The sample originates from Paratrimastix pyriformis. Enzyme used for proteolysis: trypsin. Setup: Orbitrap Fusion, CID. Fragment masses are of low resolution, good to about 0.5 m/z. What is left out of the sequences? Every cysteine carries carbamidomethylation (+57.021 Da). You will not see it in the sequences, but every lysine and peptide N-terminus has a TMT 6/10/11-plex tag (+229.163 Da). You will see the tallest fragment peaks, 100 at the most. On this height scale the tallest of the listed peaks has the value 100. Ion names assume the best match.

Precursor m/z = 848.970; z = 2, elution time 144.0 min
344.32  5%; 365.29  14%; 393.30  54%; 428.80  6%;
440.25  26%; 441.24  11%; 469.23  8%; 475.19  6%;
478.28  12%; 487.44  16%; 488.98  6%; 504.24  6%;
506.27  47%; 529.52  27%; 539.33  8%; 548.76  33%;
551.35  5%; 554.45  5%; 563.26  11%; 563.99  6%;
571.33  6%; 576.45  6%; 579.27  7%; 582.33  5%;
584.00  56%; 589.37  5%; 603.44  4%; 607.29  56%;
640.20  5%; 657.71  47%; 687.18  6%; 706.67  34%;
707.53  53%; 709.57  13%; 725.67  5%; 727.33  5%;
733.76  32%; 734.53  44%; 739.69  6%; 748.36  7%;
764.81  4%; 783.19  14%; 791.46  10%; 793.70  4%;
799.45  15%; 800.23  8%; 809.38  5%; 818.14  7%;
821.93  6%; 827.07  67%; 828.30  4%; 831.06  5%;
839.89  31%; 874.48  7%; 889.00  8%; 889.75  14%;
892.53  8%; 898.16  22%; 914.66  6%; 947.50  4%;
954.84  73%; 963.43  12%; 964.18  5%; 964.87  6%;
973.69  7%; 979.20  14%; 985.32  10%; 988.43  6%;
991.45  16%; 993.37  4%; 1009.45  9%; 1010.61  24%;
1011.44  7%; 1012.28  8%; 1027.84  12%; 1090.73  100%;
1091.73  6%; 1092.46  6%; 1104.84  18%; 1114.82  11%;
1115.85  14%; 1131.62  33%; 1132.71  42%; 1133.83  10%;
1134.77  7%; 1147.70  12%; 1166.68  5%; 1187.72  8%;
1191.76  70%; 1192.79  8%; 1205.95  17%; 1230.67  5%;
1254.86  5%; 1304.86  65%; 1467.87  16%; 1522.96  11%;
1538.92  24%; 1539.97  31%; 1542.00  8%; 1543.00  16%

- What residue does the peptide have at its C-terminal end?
  R, arginine.

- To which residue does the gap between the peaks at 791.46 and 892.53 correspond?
  Spacing 101.07 -> threonine (T), residue mass 101.05.

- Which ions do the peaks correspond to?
  706.67 y5 | 1090.73 y9 | 1191.76 y10 | 1304.86 y11 | 393.30 b1 | 506.27 b2 | 607.29 b3 | 791.46 b5 | 892.53 b6 | 1104.84 b8 | 1205.95 b9 | 1522.96 b11 | 576.45 y4-17 | 589.37 b3-18 | 874.48 b6-18 | 973.69 b7-18 | 1187.72 b9-18 | 365.29 a1 | 478.28 a2 | 839.89 prec-18^2 | 1091.73 y9 M+1 | 1192.79 y10 M+1

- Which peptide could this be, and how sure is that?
  YITPSTVLTWMR
Probability correct: 99%